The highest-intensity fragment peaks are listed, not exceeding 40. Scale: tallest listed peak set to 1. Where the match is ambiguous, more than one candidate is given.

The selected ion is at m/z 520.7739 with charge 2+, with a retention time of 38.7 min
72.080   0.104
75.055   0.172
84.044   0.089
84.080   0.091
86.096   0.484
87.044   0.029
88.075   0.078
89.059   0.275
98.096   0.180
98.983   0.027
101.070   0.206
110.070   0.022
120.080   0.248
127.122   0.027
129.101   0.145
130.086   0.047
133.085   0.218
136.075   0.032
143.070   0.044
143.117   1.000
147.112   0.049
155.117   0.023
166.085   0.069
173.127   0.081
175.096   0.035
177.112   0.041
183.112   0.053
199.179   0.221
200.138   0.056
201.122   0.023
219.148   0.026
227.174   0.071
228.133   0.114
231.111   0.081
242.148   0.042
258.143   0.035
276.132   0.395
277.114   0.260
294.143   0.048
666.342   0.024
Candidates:
1. [Carbamidomethyl]-IGFGSFVEK (confidence 20%)
2. [Carbamidomethyl]-LGFGSFVEK (confidence 20%)
3. none of these (confidence 60%)
The sequence fits with Ile and with Leu.
Measured neutral mass: 1039.533 Da
Annotation, assuming the first: 72.080 -> immonium V, 84.044 -> immonium E-H2O, 84.080 -> immonium K-NH3, 86.096 -> immonium L/I, 120.080 -> immonium F, 129.101 -> y1-H2O, 130.086 -> y1-NH3, 143.117 -> a1, 147.112 -> y1, 200.138 -> a2, 228.133 -> b2, 258.143 -> y2-H2O, 666.342 -> b6

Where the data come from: Peptides were generated by digestion with trypsin. The spectra were recorded with HCD fragmentation.